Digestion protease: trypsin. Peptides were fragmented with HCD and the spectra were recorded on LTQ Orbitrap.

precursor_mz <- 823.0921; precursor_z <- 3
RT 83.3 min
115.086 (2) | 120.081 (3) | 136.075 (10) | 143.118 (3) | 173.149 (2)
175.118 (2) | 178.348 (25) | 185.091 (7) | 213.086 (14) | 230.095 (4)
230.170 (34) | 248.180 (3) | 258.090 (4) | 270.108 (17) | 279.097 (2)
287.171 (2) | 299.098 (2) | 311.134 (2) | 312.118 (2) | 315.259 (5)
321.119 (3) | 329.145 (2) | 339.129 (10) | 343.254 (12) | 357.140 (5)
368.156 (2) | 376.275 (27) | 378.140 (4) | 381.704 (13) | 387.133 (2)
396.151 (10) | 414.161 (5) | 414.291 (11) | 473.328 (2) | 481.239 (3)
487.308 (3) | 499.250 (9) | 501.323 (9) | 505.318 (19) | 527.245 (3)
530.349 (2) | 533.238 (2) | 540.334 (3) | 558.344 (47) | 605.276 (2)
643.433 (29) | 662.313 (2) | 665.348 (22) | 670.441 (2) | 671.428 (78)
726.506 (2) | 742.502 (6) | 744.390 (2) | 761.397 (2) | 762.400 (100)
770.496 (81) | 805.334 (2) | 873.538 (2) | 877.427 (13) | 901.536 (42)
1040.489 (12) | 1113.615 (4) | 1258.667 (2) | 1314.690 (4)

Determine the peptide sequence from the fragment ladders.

The precursor's neutral mass is 2466.254 Da, given m/z 823.0921 and charge 3+.

y ladder, starting at 19.018 for water plus a proton, read from the C-terminus:
y1 376.275: +357.257 = K(+229.16)
y2 505.318: +129.043 = E
y3 665.348: +160.030 = C(+57.02)
y4 762.400: +97.052 = P
y5 877.427: +115.027 = D
y6 1040.489: +163.062 = Y
Subtracting the last y ion from MH+: 1426.77 = unidentified residues

b ions: N-terminus first, starting mass one proton (1.007):
b1 343.254: +342.247 = L/I with the terminal +229.16
b2 414.291: +71.037 = A
b3 501.323: +87.032 = S
b4 558.344: +57.021 = G
b5 671.428: +113.084 = L/I
b6 770.496: +99.068 = V
b7 901.536: +131.040 = M
b9 1113.615: +212.079 = possibly D + P (order not shown)
b ion 1314.690: +201.075 = possibly N + S (order not shown)

Between the cleavages of b 1314.690 and y 1040.489, by the precursor mass: 113.09 = L/I

Putting the steps together: [TMT6plex]-LASGLVM<212.079><201.075>LYDPC[Carbamidomethyl]EK[TMT6plex]. This is not a full sequence. Mass does not tell L from I, so L stands for either.

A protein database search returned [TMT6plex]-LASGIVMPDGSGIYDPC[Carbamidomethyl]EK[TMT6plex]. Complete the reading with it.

PD weighs 212.080, for the gap of 212.079.
GSG weighs 201.075, for the gap of 201.075.
Total: 2466.254 Da calculated, 2466.254 Da from the precursor.

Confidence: very high
Peak labels: imm. Y 136.075, internal-PD-CO 185.091, internal-PD 213.086, internal-PC[Carbamidomethyl]-CO 230.095, whole tag 230.170, internal-PC[Carbamidomethyl] 258.090, internal-PDG 270.108, internal-YD 279.097, a1 315.259, b1 343.254, internal-PDGS 357.140, y1 376.275, y4++ 381.704, internal-PC[Carbamidomethyl]E 387.133, internal-PDGSG 414.161, b2 414.291, a3 473.328, y2-H2O 487.308, b3 501.323, y2 505.318, internal-PDGSGI 527.245, a4 530.349, b4-H2O 540.334, b4 558.344, a5 643.433, y3 665.348, b5 671.428, a6 742.502, y4-H2O 744.390, y4 762.400, b6 770.496, a7 873.538, y5 877.427, b7 901.536, y6 1040.489, b9 1113.615, b12 1314.690